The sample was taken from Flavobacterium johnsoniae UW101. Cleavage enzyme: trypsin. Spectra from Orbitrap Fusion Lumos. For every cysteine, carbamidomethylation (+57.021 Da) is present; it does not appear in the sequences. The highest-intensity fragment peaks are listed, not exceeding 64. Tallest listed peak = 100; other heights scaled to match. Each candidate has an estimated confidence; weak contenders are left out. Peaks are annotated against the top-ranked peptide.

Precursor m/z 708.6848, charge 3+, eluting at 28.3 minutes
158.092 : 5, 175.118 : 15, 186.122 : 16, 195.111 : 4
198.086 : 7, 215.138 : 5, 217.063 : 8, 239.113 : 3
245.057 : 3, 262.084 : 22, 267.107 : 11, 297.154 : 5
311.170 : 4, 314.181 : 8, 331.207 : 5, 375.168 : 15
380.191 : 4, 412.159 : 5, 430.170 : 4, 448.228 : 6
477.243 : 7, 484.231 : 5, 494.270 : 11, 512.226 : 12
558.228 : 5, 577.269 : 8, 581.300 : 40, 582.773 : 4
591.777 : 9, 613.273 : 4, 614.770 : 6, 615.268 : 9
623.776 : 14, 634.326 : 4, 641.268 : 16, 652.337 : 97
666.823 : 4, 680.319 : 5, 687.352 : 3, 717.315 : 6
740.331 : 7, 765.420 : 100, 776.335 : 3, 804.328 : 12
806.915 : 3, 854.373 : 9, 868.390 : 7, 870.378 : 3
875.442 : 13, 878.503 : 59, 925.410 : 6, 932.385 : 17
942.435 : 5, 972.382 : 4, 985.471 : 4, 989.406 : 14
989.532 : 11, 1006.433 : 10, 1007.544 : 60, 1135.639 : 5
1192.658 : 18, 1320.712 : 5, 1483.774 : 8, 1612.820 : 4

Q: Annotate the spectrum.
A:
ion	m/z
y1-NH3	158.092
y1	175.118
internal GK	186.122
b2-CH4SO	198.086
internal HE-CO	239.113
b2-NH3	245.057
b2	262.084
internal HE	267.107
b3-CH4SO	311.170
y3-NH3	314.181
y3	331.207
b3	375.168
internal IHE	380.191
internal HEY-H2O	412.159
internal HEY	430.170
b4-CH4SO	448.228
y4-NH3	477.243
a4	484.231
y4	494.270
b4	512.226
internal HEYQ	558.228
b5-CH4SO	577.269
y5	581.300
a5	613.273
b10-H2O++	614.770
b10-NH3++	615.268
b10++	623.776
y6-H2O	634.326
b5	641.268
y6	652.337
b11++	680.319
p-CH4SO+++	687.352
b6-CH4SO	740.331
y7	765.420
a6	776.335
b6	804.328
y14++	806.915
b7-CH4SO	868.390
y15++	875.442
y8	878.503
b8-CH4SO	925.410
b7	932.385
b8-NH3	972.382
b8	989.406
y9-H2O	989.532
y9	1007.544
y10	1135.639
y11	1192.658
y12	1320.712
y13	1483.774
y14	1612.820

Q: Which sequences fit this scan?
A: M(+15.99)NIHEYQGKEILASYGVR
Confidence in the match: secure